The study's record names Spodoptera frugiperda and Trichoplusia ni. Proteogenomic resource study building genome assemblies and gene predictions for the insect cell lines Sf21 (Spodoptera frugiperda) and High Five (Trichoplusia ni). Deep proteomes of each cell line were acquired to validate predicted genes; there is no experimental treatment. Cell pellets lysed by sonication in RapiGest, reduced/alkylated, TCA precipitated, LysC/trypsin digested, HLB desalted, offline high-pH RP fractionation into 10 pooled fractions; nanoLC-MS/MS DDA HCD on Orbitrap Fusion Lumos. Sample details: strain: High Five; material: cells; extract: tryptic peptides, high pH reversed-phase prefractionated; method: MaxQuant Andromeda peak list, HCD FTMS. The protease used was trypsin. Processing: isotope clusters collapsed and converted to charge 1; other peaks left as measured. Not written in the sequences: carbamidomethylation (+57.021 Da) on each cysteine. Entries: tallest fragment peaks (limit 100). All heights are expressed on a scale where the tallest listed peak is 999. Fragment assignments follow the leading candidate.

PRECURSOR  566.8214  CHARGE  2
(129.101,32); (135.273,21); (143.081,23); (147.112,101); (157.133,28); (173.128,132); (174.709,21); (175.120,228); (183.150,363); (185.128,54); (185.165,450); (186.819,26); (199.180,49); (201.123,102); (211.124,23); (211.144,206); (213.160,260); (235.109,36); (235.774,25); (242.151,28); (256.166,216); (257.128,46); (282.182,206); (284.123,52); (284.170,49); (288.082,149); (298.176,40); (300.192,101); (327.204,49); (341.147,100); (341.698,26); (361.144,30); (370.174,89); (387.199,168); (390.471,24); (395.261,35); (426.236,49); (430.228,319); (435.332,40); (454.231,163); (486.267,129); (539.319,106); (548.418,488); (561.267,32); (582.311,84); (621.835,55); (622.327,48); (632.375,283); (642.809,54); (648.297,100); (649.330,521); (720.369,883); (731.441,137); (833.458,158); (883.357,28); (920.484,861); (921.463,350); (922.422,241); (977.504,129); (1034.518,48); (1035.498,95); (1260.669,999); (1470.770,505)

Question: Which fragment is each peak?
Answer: 175.120 (y1); 185.165 (a2); 213.160 (b2); 282.182 (b3-H2O); 300.192 (b3); 370.174 (y3-NH3); 387.199 (y3); 395.261 (b4-H2O); 486.267 (y4); 649.330 (y5); 720.369 (y6); 833.458 (y7); 920.484 (y8)

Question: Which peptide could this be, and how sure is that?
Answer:
1. VLSIAYVPDR [almost certain]

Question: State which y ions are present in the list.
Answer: y1, y3, y4, y5, y6, y7 and y8.

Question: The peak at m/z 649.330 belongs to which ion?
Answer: The annotation at m/z 649.330 is y5, which stands for the last 5 residues (YVPDR), charge 1+.

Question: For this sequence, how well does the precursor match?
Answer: With a calculated m/z of 566.8217, the error comes to -0.5 ppm.

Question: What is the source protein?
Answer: Transcription elongation factor SPT6 (LOC126911992, A0A9R0F0C7, Spodoptera frugiperda), residues 780 to 789; it is shared, with other genes numbering 2.